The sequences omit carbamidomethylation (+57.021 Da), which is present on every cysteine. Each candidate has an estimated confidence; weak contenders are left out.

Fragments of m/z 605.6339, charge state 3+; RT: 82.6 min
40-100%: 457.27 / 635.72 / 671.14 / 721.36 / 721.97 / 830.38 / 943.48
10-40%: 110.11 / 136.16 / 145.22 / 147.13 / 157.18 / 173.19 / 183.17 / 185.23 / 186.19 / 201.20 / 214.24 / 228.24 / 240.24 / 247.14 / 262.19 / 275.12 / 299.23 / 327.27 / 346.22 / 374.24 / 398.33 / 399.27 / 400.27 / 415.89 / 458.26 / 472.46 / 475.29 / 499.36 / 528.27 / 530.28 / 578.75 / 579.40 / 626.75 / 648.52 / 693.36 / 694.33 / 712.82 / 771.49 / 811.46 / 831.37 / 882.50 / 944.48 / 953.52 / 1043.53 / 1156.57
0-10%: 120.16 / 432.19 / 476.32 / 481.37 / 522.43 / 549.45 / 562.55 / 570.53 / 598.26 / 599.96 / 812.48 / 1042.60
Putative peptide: [Gln->pyro-Glu]-QYVTALNVIHYMHDK
Confidence in the match: 0.99
Chemical formula: C83H123N21O23S; Cleavages seen: 13 of 14; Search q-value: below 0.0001; Order not fixed by the main ion series: Q1-Y2
Annotated peaks: 110.11 [immonium H] | 136.16 [immonium Y] | 147.13 [y1] | 247.14 [a2] | 262.19 [y2] | 275.12 [b2] | 346.22 [a3] | 374.24 [b3] | 399.27 [y3] | 415.89 [y6 2+] | 457.27 [b4-H2O] | 472.46 [y7 2+] | 475.29 [b4] | 476.32 [b4 13C] | 528.27 [b5-H2O] | 530.28 [y4] | 578.75 [y9 2+] | 599.96 [prec-H2O 3+] | 635.72 [y10 2+] | 671.14 [y11 2+] | 693.36 [y5] | 694.33 [y5 13C] | 721.36 [y12 2+] | 830.38 [y6] | 831.37 [y6 13C] | 943.48 [y7] | 944.48 [y7 13C] | 1042.60 [y8] | 1156.57 [y9]

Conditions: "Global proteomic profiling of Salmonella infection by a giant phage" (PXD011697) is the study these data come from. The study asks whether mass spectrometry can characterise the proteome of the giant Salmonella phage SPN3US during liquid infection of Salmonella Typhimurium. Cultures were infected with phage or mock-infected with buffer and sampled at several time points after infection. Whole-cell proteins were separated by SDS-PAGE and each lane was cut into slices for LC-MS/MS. Sample conditions: organism: Salmonella enterica serovar Typhimurium; material: cells; medium: M9CA medium with glucose. Cleaved with trypsin. Spectrometer: Orbitrap Fusion Lumos. Fragment m/z values are accurate only to about 0.5.